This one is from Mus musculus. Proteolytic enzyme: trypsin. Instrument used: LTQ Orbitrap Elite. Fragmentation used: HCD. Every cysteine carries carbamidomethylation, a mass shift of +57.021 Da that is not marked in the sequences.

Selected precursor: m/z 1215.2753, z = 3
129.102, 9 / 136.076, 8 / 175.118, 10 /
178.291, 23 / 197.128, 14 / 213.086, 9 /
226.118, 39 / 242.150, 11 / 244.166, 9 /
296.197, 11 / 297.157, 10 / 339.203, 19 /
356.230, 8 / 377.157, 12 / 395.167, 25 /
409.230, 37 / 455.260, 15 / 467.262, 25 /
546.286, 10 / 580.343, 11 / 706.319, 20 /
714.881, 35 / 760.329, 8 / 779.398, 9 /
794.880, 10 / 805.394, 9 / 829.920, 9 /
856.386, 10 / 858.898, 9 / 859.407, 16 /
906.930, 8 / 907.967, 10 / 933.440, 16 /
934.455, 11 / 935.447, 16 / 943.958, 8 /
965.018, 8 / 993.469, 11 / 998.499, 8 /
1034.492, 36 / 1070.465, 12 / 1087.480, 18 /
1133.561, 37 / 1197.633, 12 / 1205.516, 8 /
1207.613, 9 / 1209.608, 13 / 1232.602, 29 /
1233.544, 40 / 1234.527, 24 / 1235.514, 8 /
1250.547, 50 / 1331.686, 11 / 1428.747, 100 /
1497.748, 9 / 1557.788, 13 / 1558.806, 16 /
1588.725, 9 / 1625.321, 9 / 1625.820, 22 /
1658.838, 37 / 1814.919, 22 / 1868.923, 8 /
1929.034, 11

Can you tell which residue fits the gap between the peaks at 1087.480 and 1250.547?
The separation is 163.067, consistent with tyrosine (Y) at residue mass 163.063.

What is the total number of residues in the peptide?
It contains 31 residues.

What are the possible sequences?
* QEHPGLDYFYPQLQLGVTEPVVVTQVCHPHR (prob. 99%)

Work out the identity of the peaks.
136.076 imm(Y), 175.118 y1, 197.128 int. PV, 226.118 int. PQ, 242.150 int. QL, 296.197 int. PVV, 339.203 int. PQL, 377.157 b3-H2O, 395.167 b3, 409.230 y3, 467.262 int. PQLQ, 546.286 y4, 580.343 int. PQLQL, 706.319 y5, 714.881 y12^2+, 760.329 b7-NH3, 779.398 y13^2+, 794.880 b13^2+, 805.394 y6, 829.920 y14^2+, 858.898 b14^2+, 859.407 b14^2+ isotope, 906.930 b15-NH3^2+, 907.967 y16^2+, 933.440 y7, 935.447 b16-NH3^2+, 943.958 b16^2+, 1034.492 y8, 1070.465 b9-NH3, 1087.480 b9, 1133.561 y9, 1197.633 y21^2+, 1209.608 precursor-NH3^3+, 1250.547 b10, 1331.686 y11, 1428.747 y12, 1557.788 y13, 1588.725 b13, 1625.321 y28^2+, 1625.820 y28^2+ isotope, 1658.838 y14, 1814.919 y16

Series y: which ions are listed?
y1, y3, y4, y5, y6, y7, y8, y9, y11, y12, y13, y14, y16, y21 and y28.